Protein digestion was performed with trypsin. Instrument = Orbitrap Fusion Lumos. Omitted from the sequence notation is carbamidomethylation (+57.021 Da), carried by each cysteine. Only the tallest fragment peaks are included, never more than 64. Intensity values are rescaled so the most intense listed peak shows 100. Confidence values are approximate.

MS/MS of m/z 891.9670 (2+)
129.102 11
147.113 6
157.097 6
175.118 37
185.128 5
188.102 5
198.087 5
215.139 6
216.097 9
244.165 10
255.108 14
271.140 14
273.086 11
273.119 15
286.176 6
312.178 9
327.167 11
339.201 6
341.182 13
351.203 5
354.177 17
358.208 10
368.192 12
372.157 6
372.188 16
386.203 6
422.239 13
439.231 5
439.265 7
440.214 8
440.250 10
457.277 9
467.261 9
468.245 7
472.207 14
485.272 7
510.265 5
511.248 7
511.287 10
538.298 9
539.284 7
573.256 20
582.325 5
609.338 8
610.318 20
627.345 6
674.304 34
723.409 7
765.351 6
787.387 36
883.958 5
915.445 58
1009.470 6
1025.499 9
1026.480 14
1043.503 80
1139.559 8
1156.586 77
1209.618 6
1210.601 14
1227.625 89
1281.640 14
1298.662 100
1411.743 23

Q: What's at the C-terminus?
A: Arginine, written R.

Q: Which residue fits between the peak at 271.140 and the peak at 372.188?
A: The residue matching the gap of 101.048 is threonine (T), residue mass 101.048.

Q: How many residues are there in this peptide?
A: Length: 16 residues.

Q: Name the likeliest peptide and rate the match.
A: VGNTLAALQQLTTCHR, 99%

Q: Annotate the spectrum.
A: {"1298.662": "y11+", "1227.625": "y10+", "1043.503": "y8+", "1156.586": "y9+", "915.445": "y7+", "175.118": "y1+", "787.387": "y6+", "674.304": "y5+", "1411.743": "y12+", "573.256": "y4+", "610.318": "b7-NH3+", "354.177": "b4-H2O+", "372.188": "b4+", "273.119": "GNT internal", "1210.601": "y10-NH3+", "1026.480": "y8-NH3+", "255.108": "GNT-H2O internal", "271.140": "b3+", "472.207": "y3+", "1281.640": "y11-NH3+", "129.102": "a2+", "216.097": "NT internal", "467.261": "b5-H2O+", "457.277": "a5+", "312.178": "y2+", "538.298": "b6-H2O+", "1025.499": "y8-H2O+", "1139.559": "y9-NH3+", "609.338": "b7-H2O+", "539.284": "b6-NH3+", "468.245": "b5-NH3+", "723.409": "b8-NH3+", "485.272": "b5+", "386.203": "GNTL internal", "627.345": "b7+", "157.097": "b2+", "1209.618": "y10-H2O+", "215.139": "TL internal", "286.176": "TLA internal", "198.087": "NT-H2O internal", "185.128": "LA internal", "188.102": "NT-CO internal"}

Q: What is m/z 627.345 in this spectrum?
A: Peak m/z 627.345 -> b7+: the first 7 residues (VGNTLAA), charge 1+.

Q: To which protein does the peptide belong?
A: Alanine racemase (CLI71_03840, A0A2A6EGU8), residues 88 to 103; it is shared, with other genes numbering 12.

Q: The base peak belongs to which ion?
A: Peak at m/z 1298.662, assigned y11+: the last 11 residues (AALQQLTTCHR), charge 1+.

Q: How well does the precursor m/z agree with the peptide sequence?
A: Computed m/z 891.9676, giving -0.7 ppm error.